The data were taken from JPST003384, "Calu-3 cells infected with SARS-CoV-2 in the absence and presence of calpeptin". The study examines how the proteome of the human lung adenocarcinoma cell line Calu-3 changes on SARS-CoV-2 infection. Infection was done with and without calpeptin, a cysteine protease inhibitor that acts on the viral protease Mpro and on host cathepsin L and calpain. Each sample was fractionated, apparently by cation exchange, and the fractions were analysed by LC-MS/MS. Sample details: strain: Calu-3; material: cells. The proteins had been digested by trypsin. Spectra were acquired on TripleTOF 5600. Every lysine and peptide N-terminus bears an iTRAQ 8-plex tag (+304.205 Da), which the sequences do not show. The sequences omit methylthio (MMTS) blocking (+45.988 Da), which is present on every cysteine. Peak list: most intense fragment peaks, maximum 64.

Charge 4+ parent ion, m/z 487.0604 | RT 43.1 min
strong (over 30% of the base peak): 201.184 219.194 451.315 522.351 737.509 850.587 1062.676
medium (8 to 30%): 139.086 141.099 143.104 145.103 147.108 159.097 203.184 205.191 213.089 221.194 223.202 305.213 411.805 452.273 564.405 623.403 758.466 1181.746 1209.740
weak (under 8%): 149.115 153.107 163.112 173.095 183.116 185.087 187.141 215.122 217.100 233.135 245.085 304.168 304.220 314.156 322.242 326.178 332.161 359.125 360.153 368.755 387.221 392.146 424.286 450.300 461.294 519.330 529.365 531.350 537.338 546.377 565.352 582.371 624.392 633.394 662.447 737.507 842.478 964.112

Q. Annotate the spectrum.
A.
y1 451.315
y2 522.351
y3 623.403
b1 737.509
b2 850.587
b4 1062.676
b5 1209.740
a5 1181.746
internal-PDF 360.153
whole tag 305.213

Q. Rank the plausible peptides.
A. KLPDFLTAK (99%)

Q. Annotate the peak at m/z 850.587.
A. m/z 850.587, ion b2, the first 2 residues (KL), charge 1+.